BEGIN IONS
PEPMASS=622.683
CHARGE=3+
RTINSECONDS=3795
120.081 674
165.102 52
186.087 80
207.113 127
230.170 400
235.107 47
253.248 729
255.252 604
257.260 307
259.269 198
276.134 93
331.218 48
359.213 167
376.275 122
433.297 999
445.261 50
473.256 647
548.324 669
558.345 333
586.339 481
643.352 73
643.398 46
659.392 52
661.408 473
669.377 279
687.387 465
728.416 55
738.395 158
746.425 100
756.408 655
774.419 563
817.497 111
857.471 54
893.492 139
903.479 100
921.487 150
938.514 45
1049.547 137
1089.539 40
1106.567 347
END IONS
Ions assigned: 376.275 -> y_1, 433.297 -> y_2, 548.324 -> y_3, 661.408 -> y_4, 817.497 -> y_6, 359.213 -> b_1, 473.256 -> b_2, 586.339 -> b_3, 687.387 -> b_4, 774.419 -> b_5, 921.487 -> b_6, 1049.547 -> b_7, 1106.567 -> b_8, 643.398 -> y_4-H2O, 669.377 -> b_4-H2O, 756.408 -> b_5-H2O, 903.479 -> b_6-H2O, 1089.539 -> b_8-NH3, 331.218 -> a_1, 445.261 -> a_2, 558.345 -> a_3, 659.392 -> a_4, 746.425 -> a_5, 893.492 -> a_6, 186.087 -> internal-QG, 207.113 -> internal-SF-CO, 235.107 -> internal-SF, 276.134 -> internal-FQ, 120.081 -> imm(F), 230.170 -> tag ion
Possible peptides:
  [+229.1629]-ENITSFQGVLDGK[+229.1629] (prob. 99%)
PTMs: a TMT 6/10/11-plex tag on the N-terminus and a TMT 6/10/11-plex tag on K13
Formula: C77[13C]8H138N18[15N]2O26
Theoretical neutral mass: 1865.0300 Da
Backbone bonds with an ion: 12 of 12
Neutral mass: 1865.027 Da

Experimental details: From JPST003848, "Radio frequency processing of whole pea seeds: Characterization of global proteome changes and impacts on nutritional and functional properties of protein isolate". Source species: Lathyrus oleraceus subsp. oleraceus. Conditions of this sample: material: seed protein isolate. Digest: trypsin. Instrument: Q Exactive.